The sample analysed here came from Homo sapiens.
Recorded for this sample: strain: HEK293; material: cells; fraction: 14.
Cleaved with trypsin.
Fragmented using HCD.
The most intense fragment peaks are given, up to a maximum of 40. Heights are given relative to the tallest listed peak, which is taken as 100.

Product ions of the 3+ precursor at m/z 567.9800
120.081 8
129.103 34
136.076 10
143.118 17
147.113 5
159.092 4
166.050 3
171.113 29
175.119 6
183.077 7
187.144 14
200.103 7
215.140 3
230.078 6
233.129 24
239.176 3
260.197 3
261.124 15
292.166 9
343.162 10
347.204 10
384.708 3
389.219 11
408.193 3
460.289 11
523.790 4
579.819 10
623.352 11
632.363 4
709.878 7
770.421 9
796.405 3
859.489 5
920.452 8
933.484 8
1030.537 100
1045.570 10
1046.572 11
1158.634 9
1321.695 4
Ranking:
1) VALPYKPYFYIATR 0.90
Modified residues: none
Precursor error: -6.4 ppm
Intensity explained: 69%
From protein: DNA polymerase epsilon catalytic subunit A (POLE, Q07864)
Residues: 96-109
Organism: Homo sapiens
Precursor neutral mass: 1700.918 Da
Residues the ladder does not order: V1-A2, A12-T13
Identified fragments:
120.081 8 F immonium
129.103 34 ?
136.076 10 Y immonium
143.118 17 a2
147.113 5 ?
159.092 4 ?
166.050 3 ?
171.113 29 b2
175.119 6 y1
183.077 7 ?
187.144 14 ?
200.103 7 ?
215.140 3 ?
230.078 6 ?
233.129 24 int PY-28
239.176 3 ?
260.197 3 ?
261.124 15 int PY
292.166 9 int YK
343.162 10 ?
347.204 10 y3
384.708 3 ?
389.219 11 int PYK
408.193 3 int PYF
460.289 11 y4
523.790 4 ?
579.819 10 y9^2
623.352 11 y5
632.363 4 ?
709.878 7 y11^2
770.421 9 y6
796.405 3 int PYKPYF
859.489 5 ?
920.452 8 ?
933.484 8 y7
1030.537 100 y8
1045.570 10 ?
1046.572 11 ?
1158.634 9 y9
1321.695 4 y10